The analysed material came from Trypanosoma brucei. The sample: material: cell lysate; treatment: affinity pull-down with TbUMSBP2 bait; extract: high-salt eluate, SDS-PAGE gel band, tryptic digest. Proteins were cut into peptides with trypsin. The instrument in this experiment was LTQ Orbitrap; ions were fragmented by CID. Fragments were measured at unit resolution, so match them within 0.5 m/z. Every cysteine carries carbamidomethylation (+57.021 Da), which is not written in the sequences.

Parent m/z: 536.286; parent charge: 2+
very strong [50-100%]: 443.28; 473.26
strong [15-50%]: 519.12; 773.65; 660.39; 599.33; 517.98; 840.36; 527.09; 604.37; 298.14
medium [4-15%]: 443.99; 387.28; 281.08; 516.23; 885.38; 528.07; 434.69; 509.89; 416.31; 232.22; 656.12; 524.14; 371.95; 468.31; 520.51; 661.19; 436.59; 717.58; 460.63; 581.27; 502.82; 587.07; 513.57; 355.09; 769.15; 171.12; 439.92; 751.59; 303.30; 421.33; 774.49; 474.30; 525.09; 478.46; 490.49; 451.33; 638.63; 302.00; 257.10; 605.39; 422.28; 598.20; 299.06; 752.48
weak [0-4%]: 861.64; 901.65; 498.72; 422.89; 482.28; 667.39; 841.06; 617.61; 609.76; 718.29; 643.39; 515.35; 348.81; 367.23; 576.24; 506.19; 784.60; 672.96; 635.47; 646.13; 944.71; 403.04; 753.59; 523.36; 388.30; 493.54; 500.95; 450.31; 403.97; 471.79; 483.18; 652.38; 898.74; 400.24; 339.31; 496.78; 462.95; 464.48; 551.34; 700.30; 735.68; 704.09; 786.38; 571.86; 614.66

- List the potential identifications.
  1) DAPALMGLAGR - near certain, 99%

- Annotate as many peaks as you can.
  y2 = 232.22 | y3 = 303.30 | y4 = 416.31 | y5 = 473.26 | y6 = 604.37 | y9 = 885.38 | y9++ = 443.28 | b5 = 468.31 | b6 = 599.33 | b9 = 840.36 | b5-H2O = 450.31 | b6-H2O = 581.27 | y5 iso1 = 474.30 | y6 iso1 = 605.39

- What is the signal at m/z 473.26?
  Ion y5 is the peak at m/z 473.26: the last 5 residues (GLAGR), charge 1+.